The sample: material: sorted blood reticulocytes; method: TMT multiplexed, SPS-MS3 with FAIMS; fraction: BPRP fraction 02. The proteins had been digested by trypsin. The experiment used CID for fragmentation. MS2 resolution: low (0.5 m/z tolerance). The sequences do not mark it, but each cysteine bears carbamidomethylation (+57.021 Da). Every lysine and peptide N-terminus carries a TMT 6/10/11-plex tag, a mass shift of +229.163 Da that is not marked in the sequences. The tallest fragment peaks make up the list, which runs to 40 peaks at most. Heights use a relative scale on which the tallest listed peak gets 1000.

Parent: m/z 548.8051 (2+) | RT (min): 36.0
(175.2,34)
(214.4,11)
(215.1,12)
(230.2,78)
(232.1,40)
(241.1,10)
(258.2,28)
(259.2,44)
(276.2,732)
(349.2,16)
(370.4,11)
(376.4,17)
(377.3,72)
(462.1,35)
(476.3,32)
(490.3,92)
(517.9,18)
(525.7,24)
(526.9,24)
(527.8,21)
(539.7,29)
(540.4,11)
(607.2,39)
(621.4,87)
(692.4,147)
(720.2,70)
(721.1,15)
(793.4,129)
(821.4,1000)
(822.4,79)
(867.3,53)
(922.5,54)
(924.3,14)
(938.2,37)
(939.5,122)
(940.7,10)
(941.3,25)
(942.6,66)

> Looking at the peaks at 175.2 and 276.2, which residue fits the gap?
Observed 101.0, residue mass 101.0, matched to threonine (T).

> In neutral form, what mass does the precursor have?
1095.596 Da. Working: subtract the proton mass 1.00728 from the m/z, then multiply by 2.

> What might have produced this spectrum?
1. FLMAETR | 99%

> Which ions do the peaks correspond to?
175.2 y1
258.2 y2-H2O
259.2 y2-NH3
276.2 y2
349.2 a1
377.3 b1
476.3 y4
490.3 b2
539.7 parent-H2O++
607.2 y5
621.4 b3
692.4 b4
793.4 a5
821.4 b5
822.4 b5 isotope
922.5 b6

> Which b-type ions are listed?
b1, b2, b3, b4, b5 and b6.

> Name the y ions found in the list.
y1, y2, y4 and y5.

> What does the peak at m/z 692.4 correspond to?
m/z 692.4 is identified as b4, representing the first 4 residues (FLMA), charge 1+.

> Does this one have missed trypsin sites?
No, none.